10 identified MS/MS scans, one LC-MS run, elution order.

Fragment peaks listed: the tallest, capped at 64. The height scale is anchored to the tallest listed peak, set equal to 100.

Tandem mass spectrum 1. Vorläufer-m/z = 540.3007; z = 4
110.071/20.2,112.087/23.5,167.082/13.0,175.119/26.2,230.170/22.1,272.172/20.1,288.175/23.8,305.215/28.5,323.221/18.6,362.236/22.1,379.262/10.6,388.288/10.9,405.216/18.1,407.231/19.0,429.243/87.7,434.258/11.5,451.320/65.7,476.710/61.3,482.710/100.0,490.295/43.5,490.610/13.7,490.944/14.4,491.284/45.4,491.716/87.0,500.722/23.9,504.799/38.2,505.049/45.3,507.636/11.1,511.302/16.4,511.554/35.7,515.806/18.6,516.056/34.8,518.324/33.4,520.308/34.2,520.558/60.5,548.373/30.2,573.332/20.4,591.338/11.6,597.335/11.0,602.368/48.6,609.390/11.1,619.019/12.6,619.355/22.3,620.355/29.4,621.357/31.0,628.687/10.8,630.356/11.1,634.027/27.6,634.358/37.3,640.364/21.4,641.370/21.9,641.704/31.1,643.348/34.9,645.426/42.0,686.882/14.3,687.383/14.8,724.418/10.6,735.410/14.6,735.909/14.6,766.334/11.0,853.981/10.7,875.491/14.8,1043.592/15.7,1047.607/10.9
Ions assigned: {"110.071": "imm(H)", "112.087": "imm(R-NH3)", "305.215": "intact tag", "429.243": "b5-H3PO4++", "434.258": "b1+", "451.320": "y1+", "515.806": "parent-H3PO4++++", "516.056": "parent-H3PO4++++ iso1", "518.324": "y6++", "548.373": "y2+", "573.332": "b2-NH3+", "602.368": "y8++", "645.426": "y3+"}
Candidates, best first:
1) (tmtpro)-ERPTS(ph)PAPHRPPK(tmtpro): 95%

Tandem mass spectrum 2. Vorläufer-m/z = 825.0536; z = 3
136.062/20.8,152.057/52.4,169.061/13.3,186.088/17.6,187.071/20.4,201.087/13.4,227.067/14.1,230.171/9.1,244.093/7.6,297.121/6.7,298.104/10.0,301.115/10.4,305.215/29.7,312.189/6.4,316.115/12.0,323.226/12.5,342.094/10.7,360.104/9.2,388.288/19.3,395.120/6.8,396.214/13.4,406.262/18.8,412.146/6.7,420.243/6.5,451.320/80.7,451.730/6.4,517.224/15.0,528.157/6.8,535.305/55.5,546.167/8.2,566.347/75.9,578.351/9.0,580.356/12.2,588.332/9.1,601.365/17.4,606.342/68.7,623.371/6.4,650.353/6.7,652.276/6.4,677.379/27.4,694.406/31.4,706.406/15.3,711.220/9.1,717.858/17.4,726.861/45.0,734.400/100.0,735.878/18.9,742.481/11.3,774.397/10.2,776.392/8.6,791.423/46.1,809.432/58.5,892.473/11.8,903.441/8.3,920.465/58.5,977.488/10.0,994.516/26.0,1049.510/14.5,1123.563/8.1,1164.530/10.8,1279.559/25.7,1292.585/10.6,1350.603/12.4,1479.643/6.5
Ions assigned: {"169.061": "int(GE-H2O)", "186.088": "int(QG)", "187.071": "int(GE)", "201.087": "int(EA)", "244.093": "int(QD)", "298.104": "int(GEE-H2O)", "301.115": "int(GQD)", "305.215": "intact tag", "316.115": "int(GEE)", "342.094": "int(EDD-H2O)", "360.104": "int(EDD)", "396.214": "y4-H2O++", "406.262": "b1+", "451.320": "y1+", "535.305": "b2+", "566.347": "y2+", "578.351": "a3+", "588.332": "b3-H2O+", "606.342": "b3+", "677.379": "y3-NH3+", "694.406": "y3+", "706.406": "a4+", "734.400": "b4+", "774.397": "b5-NH3+", "791.423": "b5+", "809.432": "y4+", "892.473": "a6+", "903.441": "b6-NH3+", "920.465": "b6+", "977.488": "y6-NH3+", "994.516": "y6+", "1049.510": "b7+", "1123.563": "y7+", "1164.530": "b8+", "1279.559": "b9+", "1292.585": "y9-NH3+", "1350.603": "b10+", "1479.643": "b11+"}
Candidates, best first:
1) (tmtpro)-TEAQGEEDDAEGQDQDK(tmtpro): 99%

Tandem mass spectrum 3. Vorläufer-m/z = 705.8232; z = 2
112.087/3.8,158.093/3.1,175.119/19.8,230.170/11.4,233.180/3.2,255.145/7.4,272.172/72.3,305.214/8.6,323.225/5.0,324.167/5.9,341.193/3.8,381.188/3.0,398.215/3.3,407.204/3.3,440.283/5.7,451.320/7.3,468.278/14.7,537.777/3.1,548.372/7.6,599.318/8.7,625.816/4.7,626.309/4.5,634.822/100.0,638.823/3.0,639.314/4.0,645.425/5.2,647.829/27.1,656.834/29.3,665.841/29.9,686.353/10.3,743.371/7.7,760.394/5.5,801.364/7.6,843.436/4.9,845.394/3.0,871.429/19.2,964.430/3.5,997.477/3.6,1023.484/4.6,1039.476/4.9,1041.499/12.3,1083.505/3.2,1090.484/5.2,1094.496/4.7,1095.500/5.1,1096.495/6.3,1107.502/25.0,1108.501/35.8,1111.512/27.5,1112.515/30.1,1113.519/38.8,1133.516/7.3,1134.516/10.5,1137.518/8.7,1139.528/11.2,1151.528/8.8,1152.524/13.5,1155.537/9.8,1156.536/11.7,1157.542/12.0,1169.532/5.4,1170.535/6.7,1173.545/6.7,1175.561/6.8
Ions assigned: {"112.087": "imm(R-NH3)", "158.093": "y1-NH3+", "175.119": "y1+", "255.145": "y2-NH3+", "272.172": "y2+", "305.214": "intact tag", "341.193": "y3-H3PO4+", "440.283": "a1+", "468.278": "b1+", "599.318": "b2+", "656.834": "parent-H3PO4++", "686.353": "b3+", "743.371": "b4+", "843.436": "a5+", "845.394": "y8-H3PO4+", "871.429": "b5+", "1041.499": "b7-H3PO4+"}
Candidates, best first:
1) (tmtpro)-YMSGQTS(ph)PR: 98%

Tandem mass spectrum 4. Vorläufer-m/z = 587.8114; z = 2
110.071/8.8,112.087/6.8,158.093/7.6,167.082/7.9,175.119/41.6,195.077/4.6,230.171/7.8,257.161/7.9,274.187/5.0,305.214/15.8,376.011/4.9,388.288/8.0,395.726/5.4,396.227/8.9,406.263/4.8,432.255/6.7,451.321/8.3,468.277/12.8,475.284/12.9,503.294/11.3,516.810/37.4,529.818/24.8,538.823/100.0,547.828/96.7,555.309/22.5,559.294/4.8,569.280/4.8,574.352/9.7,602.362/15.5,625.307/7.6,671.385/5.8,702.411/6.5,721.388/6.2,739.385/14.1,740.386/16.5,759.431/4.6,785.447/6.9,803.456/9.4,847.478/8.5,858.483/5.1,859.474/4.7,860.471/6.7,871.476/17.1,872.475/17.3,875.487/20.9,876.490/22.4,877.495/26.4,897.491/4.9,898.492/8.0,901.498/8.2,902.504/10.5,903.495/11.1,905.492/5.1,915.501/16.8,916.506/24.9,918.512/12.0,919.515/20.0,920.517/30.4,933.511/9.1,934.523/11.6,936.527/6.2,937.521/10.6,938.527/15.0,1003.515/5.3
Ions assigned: {"112.087": "imm(R-NH3)", "158.093": "y1-NH3+", "175.119": "y1+", "257.161": "y2-NH3+", "274.187": "y2+", "305.214": "intact tag", "406.263": "b1+", "432.255": "y4+", "475.284": "b2-H3PO4+", "503.294": "y5+", "538.823": "parent-H3PO4++", "574.352": "b3-H3PO4+", "602.362": "y6+", "671.385": "y7-H3PO4+", "702.411": "b5-H3PO4+", "803.456": "b6-H3PO4+"}
Candidates, best first:
1) (tmtpro)-TS(ph)VAGTVR: 99%

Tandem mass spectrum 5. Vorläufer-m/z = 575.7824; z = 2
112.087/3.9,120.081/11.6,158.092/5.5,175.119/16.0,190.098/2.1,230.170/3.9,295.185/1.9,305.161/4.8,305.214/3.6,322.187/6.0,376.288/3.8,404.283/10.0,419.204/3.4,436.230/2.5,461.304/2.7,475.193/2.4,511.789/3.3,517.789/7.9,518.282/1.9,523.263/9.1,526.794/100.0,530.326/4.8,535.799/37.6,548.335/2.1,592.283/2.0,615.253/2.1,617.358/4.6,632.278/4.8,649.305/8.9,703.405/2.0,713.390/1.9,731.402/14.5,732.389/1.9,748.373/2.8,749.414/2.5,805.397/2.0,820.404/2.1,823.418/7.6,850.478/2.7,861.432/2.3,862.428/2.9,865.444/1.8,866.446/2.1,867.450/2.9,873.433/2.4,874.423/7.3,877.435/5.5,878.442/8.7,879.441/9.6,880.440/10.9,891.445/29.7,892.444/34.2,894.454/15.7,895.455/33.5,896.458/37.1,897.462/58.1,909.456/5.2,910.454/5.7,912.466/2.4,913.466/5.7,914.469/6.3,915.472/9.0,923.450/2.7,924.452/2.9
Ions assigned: {"112.087": "imm(R-NH3)", "120.081": "imm(F)", "158.092": "y1-NH3+", "175.119": "y1+", "305.161": "y2-NH3+", "305.214": "intact tag", "322.187": "y2+", "376.288": "a1+", "404.283": "b1+", "419.204": "y3-NH3+", "436.230": "y3+", "461.304": "b2+", "523.263": "y4+", "526.794": "parent-H3PO4++", "530.326": "b3-H3PO4+", "592.283": "y5-H3PO4+", "617.358": "b4-H3PO4+", "649.305": "y6-H3PO4+", "731.402": "b5-H3PO4+"}
Candidates, best first:
1) (tmtpro)-VGS(ph)SNFR: 90%
2) (tmtpro)-VGSS(ph)NFR: 10%

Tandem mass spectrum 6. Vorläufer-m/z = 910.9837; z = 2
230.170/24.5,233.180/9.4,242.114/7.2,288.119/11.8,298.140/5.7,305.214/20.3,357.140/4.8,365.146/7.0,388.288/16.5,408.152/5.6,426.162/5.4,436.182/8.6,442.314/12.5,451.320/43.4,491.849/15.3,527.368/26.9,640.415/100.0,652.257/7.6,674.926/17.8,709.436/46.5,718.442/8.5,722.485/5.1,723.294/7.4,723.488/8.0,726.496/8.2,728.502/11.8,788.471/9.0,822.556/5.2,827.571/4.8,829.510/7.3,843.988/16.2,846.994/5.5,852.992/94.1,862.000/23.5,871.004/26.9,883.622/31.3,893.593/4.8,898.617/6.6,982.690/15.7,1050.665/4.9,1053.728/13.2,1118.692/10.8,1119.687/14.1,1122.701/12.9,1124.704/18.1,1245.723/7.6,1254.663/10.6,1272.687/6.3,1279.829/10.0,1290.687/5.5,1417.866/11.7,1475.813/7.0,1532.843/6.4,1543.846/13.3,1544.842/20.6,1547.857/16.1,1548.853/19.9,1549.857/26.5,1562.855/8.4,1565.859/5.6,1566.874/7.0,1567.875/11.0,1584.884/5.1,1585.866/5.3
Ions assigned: {"288.119": "b3+", "298.140": "int(PEA)", "305.214": "intact tag", "357.140": "b4-H2O+", "451.320": "y1+", "640.415": "y6++", "674.926": "y7-H3PO4++", "718.442": "y8-H3PO4++", "829.510": "int(PEAVK(tmtpro))", "862.000": "parent-H3PO4++", "883.622": "y2+", "982.690": "y3+", "1053.728": "y4+", "1279.829": "y6+"}
Candidates, best first:
1) (ac)-SGTSS(ph)PEAVK(tmtpro)K(tmtpro): 95%

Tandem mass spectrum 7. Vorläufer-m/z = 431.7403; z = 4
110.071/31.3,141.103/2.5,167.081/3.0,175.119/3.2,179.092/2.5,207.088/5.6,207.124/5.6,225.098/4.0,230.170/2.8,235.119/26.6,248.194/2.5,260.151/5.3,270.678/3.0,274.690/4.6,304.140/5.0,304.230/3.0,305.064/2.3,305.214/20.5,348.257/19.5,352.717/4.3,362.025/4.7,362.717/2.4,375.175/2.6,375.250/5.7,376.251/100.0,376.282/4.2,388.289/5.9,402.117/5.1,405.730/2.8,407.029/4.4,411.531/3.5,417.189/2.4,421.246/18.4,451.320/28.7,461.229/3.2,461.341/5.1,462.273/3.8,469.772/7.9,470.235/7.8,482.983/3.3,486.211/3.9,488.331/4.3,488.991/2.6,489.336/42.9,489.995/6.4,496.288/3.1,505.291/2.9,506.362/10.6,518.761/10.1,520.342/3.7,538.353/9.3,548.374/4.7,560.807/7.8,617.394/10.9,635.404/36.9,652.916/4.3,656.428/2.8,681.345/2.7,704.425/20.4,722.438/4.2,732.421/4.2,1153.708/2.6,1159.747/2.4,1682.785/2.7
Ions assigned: {"110.071": "imm(H)", "207.124": "int(PH-CO)", "235.119": "int(PH)", "305.064": "int(HS(ph))", "305.214": "intact tag", "348.257": "a1+", "352.717": "y4-H3PO4++", "376.251": "b1+", "402.117": "int(PHS(ph))", "421.246": "y5-H3PO4++", "451.320": "y1+", "461.229": "y5-H2O++", "461.341": "a2+", "469.772": "y6-H3PO4++", "470.235": "y5++", "489.336": "b2+", "496.288": "b7-H3PO4++", "505.291": "y7-H3PO4++", "518.761": "y6++", "520.342": "y2-H2O+", "538.353": "y2+", "617.394": "b3+", "635.404": "y3+", "704.425": "y4-H3PO4+"}
Candidates, best first:
1) (tmtpro)-ALQAPHS(ph)PSK(tmtpro): 99%

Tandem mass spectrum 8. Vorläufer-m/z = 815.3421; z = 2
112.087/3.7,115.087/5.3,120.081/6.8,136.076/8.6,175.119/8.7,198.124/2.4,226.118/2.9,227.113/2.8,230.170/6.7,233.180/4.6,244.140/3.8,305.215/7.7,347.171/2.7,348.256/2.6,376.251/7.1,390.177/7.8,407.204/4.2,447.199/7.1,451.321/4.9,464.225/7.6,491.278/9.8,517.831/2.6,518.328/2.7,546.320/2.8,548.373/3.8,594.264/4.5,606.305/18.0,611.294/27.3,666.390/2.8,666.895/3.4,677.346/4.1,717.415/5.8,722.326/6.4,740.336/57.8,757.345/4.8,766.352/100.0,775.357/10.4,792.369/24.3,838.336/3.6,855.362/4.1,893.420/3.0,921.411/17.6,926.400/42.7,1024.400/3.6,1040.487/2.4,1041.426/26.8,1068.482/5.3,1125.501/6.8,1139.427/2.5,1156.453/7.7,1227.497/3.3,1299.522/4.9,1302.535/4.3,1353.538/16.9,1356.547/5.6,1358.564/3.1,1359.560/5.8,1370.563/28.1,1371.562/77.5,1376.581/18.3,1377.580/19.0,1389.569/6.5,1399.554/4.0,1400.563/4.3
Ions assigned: {"112.087": "imm(R-NH3)", "120.081": "imm(F)", "136.076": "imm(Y)", "175.119": "y1+", "244.140": "y2-H3PO4+", "305.215": "intact tag", "348.256": "a1+", "376.251": "b1+", "407.204": "y3-H3PO4+", "464.225": "y4-H3PO4+", "491.278": "b2+", "606.305": "b3+", "611.294": "y5-H3PO4+", "677.346": "b4+", "740.336": "y6-H3PO4+", "766.352": "parent-H3PO4++", "792.369": "b5+", "855.362": "y7-H3PO4+", "893.420": "a6+", "921.411": "b6+", "926.400": "y8-H3PO4+", "1040.487": "a7+", "1041.426": "y9-H3PO4+", "1068.482": "b7+", "1125.501": "b8+", "1156.453": "y10-H3PO4+"}
Candidates, best first:
1) (tmtpro)-ADDADEFGYS(ph)R: 99%

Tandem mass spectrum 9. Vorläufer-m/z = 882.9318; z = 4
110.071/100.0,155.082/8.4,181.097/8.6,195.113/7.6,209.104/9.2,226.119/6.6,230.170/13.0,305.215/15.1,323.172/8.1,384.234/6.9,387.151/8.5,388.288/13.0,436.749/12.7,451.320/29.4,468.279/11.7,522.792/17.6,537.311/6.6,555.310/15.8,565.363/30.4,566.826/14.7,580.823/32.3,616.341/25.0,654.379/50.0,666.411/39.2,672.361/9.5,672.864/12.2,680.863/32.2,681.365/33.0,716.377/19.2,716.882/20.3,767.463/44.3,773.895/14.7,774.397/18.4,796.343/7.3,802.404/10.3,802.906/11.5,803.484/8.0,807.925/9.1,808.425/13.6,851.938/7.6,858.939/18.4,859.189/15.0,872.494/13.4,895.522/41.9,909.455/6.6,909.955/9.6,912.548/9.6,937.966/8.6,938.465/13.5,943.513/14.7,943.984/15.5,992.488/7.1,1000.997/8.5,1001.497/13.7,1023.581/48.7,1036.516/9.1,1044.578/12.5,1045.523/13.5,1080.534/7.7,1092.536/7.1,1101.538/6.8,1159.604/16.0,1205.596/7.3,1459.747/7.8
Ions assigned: {"110.071": "imm(H)", "209.104": "int(HA)", "305.215": "intact tag", "387.151": "int(DGVD)", "436.749": "y5-H3PO4++", "451.320": "y1+", "468.279": "b1+", "522.792": "y7-H3PO4++", "555.310": "b2+", "565.363": "y2+", "580.823": "b7++", "616.341": "b8++", "654.379": "b3+", "666.411": "y3+", "680.863": "b9++", "681.365": "b9++ iso1", "716.377": "b10++", "716.882": "b10++ iso1", "767.463": "b4+", "807.925": "y13-H3PO4++", "808.425": "y13-H3PO4++ iso1", "872.494": "y5-H3PO4+", "895.522": "b5+", "1023.581": "b6+", "1044.578": "y7-H3PO4+", "1159.604": "y8-H3PO4+"}
Candidates, best first:
1) (tmtpro)-YSVLQQHAEANGVDGVDALDTAS(ph)HTNK(tmtpro): 90%

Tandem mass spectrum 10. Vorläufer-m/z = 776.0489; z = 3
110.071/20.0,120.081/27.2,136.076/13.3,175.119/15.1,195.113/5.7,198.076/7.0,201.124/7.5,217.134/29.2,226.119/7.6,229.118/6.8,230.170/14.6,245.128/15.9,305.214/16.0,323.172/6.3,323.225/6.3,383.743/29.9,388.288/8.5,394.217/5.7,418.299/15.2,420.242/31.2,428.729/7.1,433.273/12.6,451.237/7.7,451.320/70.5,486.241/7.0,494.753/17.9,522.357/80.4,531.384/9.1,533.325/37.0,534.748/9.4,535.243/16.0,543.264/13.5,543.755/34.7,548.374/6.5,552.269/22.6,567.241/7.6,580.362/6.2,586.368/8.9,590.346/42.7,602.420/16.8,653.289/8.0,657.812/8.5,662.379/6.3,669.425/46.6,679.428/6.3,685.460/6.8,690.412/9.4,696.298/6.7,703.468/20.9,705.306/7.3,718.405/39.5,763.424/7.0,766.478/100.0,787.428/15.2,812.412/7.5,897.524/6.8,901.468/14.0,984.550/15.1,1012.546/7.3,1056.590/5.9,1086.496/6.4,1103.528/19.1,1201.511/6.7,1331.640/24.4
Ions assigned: {"120.081": "imm(F)", "201.124": "int(DL-CO)", "217.134": "int(PF-CO)", "229.118": "int(DL)", "245.128": "int(PF)", "305.214": "intact tag", "383.743": "y4++", "420.242": "b1+", "451.320": "y1+", "522.357": "y2+", "533.325": "b2+", "590.346": "b3+", "669.425": "y3+", "690.412": "a4+", "718.405": "b4+", "766.478": "y4+", "787.428": "b5-H3PO4+", "897.524": "y5+", "901.468": "b6-H3PO4+", "1012.546": "y6+", "1103.528": "b8-H3PO4+", "1201.511": "b8+", "1331.640": "b10-H3PO4+"}
Candidates, best first:
1) (tmtpro)-DLGQS(ph)NSDLDMPFAK(tmtpro): 99%
Probable co-eluting peptide: (tmtpro)-ILATPPQEDAPSVDIANIR (3+), giving y1+ 175.119, b2+ 531.384, y5+ 586.368, b3+ 602.420, b4+ 703.468, y9+ 984.550

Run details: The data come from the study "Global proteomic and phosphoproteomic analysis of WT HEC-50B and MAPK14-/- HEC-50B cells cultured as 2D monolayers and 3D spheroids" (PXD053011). The material is from Homo sapiens. CSK lysis, reduction/alkylation, LysC/trypsin digestion, TMTpro 16plex labelling, pooling, high pH reversed-phase fractionation, Fe-NTA phosphopeptide enrichment; nanoLC on Aurora C18, 100 min gradient, Orbitrap Exploris 480 turboTMTpro, HCD. Sample conditions: strain: HEC-50B; material: cells; time: 12 days culture; extract: phosphopeptides (Fe-NTA enrichment); mixed conditions: wild type and MAPK14 knockout, 2D monolayer and 3D spheroid; fraction: 2. Protein cleavage by trypsin. The measurements used Orbitrap Exploris 480 as the mass spectrometer and HCD for fragmentation.